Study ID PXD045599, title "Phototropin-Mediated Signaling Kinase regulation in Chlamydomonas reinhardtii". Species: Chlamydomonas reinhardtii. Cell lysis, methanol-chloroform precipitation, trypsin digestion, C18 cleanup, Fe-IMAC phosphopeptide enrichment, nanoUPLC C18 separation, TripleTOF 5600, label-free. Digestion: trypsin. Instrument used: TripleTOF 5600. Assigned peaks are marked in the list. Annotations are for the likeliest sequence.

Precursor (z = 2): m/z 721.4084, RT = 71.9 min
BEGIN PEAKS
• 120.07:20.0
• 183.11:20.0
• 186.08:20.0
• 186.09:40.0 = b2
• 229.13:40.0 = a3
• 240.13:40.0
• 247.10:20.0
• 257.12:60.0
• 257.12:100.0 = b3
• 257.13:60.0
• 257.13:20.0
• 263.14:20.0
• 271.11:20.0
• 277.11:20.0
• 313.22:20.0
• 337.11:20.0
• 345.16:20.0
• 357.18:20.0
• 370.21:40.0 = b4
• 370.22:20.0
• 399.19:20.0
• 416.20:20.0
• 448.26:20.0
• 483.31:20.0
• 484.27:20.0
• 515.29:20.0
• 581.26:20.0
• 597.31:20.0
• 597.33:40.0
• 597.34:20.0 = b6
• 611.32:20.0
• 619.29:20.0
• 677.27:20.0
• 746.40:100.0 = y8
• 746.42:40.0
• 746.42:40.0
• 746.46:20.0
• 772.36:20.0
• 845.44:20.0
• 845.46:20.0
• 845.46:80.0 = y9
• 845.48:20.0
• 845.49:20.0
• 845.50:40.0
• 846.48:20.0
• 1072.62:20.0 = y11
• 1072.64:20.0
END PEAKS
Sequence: (+43.01)-AAALNIVPTTTGAAK (low)
Measured neutral mass: 1440.802 Da